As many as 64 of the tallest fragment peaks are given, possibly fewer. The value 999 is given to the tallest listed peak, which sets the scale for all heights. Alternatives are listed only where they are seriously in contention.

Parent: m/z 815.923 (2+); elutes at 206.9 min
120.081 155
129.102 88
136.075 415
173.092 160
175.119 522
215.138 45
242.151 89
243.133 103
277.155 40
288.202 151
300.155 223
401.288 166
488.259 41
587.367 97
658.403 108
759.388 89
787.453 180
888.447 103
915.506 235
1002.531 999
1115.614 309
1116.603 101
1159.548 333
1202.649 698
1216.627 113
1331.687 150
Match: ADIESLSQEAWILR (99%)
PTMs: none; Chemical formula: C72H115N19O24; Calculated mass: 1629.8362 Da; Bonds covered: 11 of 13; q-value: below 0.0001; Protein's organism: Pseudomonas putida; Neutral mass: 1629.831 Da; Stretches of unproven order: A1-I3
Marked peaks:
120.081 155 ?
129.102 88 ?
136.075 415 ?
173.092 160 ?
175.119 522 y1
215.138 45 IE-28 internal
242.151 89 ?
243.133 103 IE internal
277.155 40 ?
288.202 151 y2
300.155 223 b3
401.288 166 y3
488.259 41 ?
587.367 97 y4
658.403 108 y5
759.388 89 ?
787.453 180 y6
888.447 103 ?
915.506 235 y7
1002.531 999 y8
1115.614 309 y9
1116.603 101 ?
1159.548 333 ?
1202.649 698 y10
1216.627 113 ?
1331.687 150 y11

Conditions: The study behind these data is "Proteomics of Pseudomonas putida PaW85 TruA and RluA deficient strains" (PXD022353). The sample analysed here came from Pseudomonas putida KT2440. Conditions of this sample: strain: PaW85 (KT2440 isogenic); material: whole cells; genotype: rluA deletion; medium: M9 glucose + casamino acids; time: mid-log phase. Digest: trypsin. Instrument used: LTQ Orbitrap XL.